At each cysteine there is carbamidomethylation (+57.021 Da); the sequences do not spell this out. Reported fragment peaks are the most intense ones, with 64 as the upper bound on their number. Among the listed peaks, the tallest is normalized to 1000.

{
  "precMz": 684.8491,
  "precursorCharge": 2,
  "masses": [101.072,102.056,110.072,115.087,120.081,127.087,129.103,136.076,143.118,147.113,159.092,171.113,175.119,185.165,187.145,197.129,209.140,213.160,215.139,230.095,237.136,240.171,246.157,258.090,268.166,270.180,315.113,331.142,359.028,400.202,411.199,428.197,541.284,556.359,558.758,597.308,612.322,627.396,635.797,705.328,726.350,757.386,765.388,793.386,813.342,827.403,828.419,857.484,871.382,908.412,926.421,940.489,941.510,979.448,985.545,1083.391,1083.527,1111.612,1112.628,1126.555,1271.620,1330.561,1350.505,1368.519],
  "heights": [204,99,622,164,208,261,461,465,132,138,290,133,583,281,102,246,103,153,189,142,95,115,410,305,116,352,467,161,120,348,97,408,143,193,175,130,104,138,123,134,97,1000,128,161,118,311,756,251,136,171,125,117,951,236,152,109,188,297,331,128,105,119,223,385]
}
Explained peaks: y1 175.119; y5 597.308; y6 726.350; y7 827.403; y8 940.489; y9 1126.555; b3-H2O 411.199; b8-H2O 926.421; a1 102.056; a2 215.139; immonium H 110.072; immonium W 159.092
First choice: EIWLTEGDIHR [95%]
Modifications: none
Elemental formula: C61H93N17O19
Calculated mass: 1367.6834 Da
Precursor error: +0.2 ppm
Intensity explained: 18%
Backbone bonds with an ion: 6 of 10
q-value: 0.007
Species: Enterobacter cloacae
Neutral mass: 1367.684 Da
Order not fixed by the main ion series: E1-I2, G7-H10
Likely co-fragmented peptide: PCGILAPVEADAR (2+, m/z 684.85): y2 246.157; b2 258.090; b3 315.113; b4 428.197; b5 541.284; y7 757.386; y8 828.419; y9 941.510; y11 1111.612

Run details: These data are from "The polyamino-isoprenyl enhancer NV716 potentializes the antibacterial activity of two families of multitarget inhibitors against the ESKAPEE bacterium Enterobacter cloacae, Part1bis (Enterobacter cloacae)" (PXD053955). Organism of origin: Enterobacter cloacae. Experimental condition: strain: ATCC 23355; material: cell lysate; extract: streptavidin enrichment of click-labelled proteins. The peptides result from digestion with trypsin. The instrument was Q Exactive Plus. Processing: isotope clusters collapsed and converted to charge 1; other peaks left as measured.